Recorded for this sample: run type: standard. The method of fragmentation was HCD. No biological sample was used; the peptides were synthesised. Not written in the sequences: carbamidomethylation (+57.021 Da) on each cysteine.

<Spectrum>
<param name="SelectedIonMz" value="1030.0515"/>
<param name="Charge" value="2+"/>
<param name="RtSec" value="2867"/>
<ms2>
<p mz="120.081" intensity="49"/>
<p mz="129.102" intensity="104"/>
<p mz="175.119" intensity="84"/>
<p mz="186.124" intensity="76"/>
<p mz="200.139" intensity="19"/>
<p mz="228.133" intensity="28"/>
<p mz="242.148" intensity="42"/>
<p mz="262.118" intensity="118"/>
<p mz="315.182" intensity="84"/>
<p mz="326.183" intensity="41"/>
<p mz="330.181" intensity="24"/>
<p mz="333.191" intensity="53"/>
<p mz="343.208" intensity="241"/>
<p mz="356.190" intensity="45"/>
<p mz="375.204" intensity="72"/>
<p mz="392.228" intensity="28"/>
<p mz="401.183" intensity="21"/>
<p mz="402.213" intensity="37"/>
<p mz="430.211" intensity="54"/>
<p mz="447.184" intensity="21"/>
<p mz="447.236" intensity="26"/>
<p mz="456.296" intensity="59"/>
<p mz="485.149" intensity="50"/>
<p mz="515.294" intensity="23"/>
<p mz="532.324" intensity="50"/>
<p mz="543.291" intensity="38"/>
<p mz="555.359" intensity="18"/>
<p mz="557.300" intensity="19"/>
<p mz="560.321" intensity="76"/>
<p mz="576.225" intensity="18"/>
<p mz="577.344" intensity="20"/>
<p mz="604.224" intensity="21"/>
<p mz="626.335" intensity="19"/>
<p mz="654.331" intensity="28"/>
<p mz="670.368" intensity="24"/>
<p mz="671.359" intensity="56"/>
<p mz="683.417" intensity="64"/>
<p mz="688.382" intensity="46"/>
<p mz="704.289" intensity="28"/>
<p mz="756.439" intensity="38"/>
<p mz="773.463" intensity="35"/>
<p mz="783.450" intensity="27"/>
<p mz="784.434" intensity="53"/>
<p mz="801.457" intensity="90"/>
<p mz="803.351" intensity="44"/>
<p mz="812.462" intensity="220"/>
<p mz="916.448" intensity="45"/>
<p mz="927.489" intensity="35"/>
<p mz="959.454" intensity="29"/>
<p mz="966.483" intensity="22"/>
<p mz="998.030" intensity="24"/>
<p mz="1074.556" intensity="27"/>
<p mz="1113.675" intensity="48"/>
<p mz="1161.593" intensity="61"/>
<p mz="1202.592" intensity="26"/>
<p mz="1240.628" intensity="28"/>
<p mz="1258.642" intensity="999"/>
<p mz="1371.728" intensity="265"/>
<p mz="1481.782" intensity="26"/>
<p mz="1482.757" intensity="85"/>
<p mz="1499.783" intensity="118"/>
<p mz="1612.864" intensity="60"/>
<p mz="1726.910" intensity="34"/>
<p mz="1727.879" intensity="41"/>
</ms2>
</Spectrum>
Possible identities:
#1 GKFNLQLPSFDEQVIPAR	almost certain
Formula: C94H147N25O27 | Monoisotopic mass: 2058.0898 Da | Bonds covered: 15 of 17 | Residues the ladder does not order: G1-K2, P16-A17
Matched peaks:
  120.081 imm F
  175.119 y1
  186.124 b2
  200.139 int NL-CO
  228.133 int NL
  242.148 int LQ
  262.118 int FN
  315.182 b3-H2O
  326.183 y3-NH3
  333.191 b3
  343.208 y3
  356.190 int NLQ
  375.204 int FNL
  430.211 b4-NH3
  447.184 int PSFD
  447.236 b4
  456.296 y4
  532.324 a5
  543.291 b5-NH3
  555.359 y5
  560.321 b5
  670.368 b6-H2O
  671.359 b6-NH3
  683.417 y6
  688.382 b6
  704.289 int PSFDEQ
  773.463 a7
  783.450 b7-H2O
  784.434 b7-NH3
  801.457 b7
  812.462 y7
  927.489 y8
  1074.556 y9
  1161.593 y10
  1240.628 y11-H2O
  1258.642 y11
  1371.728 y12
  1481.782 y13-H2O
  1482.757 y13-NH3
  1499.783 y13
  1612.864 y14
  1726.910 y15